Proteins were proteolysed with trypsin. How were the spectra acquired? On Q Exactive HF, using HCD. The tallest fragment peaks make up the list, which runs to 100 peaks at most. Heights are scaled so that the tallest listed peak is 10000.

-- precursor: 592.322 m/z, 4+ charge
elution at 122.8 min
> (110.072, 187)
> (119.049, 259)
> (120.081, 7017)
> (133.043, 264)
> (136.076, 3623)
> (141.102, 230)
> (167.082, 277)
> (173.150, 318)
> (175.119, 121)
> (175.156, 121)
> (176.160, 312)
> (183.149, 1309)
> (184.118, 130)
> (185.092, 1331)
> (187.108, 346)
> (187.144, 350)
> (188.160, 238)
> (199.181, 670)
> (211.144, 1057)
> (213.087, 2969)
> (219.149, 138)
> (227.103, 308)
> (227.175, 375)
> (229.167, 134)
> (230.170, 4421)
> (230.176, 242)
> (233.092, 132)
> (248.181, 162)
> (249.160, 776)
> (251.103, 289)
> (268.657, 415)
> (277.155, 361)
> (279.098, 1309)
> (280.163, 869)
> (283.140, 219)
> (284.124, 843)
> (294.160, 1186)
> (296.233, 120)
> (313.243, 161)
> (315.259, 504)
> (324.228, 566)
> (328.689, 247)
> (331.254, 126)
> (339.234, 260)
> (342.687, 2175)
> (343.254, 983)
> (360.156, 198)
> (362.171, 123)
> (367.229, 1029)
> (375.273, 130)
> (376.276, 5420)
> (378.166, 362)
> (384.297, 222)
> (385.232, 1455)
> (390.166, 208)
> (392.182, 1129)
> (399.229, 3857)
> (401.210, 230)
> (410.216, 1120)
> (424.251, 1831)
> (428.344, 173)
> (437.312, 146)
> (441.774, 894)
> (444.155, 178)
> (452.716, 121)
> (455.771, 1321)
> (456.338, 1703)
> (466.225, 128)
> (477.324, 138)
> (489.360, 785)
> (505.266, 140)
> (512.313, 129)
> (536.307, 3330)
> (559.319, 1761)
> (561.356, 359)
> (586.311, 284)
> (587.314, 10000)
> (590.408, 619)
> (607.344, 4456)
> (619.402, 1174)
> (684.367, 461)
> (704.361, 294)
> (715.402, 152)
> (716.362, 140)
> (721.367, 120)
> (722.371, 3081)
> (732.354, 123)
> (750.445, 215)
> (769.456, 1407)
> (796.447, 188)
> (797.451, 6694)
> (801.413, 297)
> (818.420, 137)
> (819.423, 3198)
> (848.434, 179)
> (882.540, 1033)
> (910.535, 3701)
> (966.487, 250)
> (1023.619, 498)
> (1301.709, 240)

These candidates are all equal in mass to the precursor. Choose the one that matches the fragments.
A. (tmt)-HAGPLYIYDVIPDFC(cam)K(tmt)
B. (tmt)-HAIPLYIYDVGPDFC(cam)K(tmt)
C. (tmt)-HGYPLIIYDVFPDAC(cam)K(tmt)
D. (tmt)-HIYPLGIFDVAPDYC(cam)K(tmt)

Answer: C

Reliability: 0.99
Labelled peaks: imm(H) at 110.07; imm(F) at 120.08; imm(C(cam)) at 133.04; imm(Y) at 136.08; int(PL-CO) at 183.15; b1++ at 184.12; int(PD-CO) at 185.09; int(LI-CO) at 199.18; int(PL) at 211.14; int(PD) at 213.09; int(LI) at 227.18; cleaved tag at 230.17; int(IY-CO) at 249.16; int(YD-CO) at 251.10; y2++ at 268.66; int(IY) at 277.16; int(YD) at 279.10; int(PDA) at 284.12; b3++ at 294.16; int(PLI) at 324.23; a1 at 339.23; b4++ at 342.69; int(FPD) at 360.16; int(DVF) at 362.17; b1 at 367.23; y1 at 376.28; int(YDV) at 378.17; int(IYD) at 392.18; b5++ at 399.23; y5-H2O++ at 401.21; y5++ at 410.22; b2 at 424.25; int(PLII) at 437.31; int(PDAC(cam)) at 444.16; b6++ at 455.77; int(IIYD) at 505.27; b7++ at 512.31; y2 at 536.31; a3 at 559.32; b3 at 587.31; y3 at 607.34; b4 at 684.37; y4-H2O at 704.36; int(PLIIYD) at 715.40; y4 at 722.37; a5 at 769.46; b5 at 797.45; y5-H2O at 801.41; y5 at 819.42; a6 at 882.54; b6 at 910.54; y6 at 966.49; b7 at 1023.62; b9 at 1301.71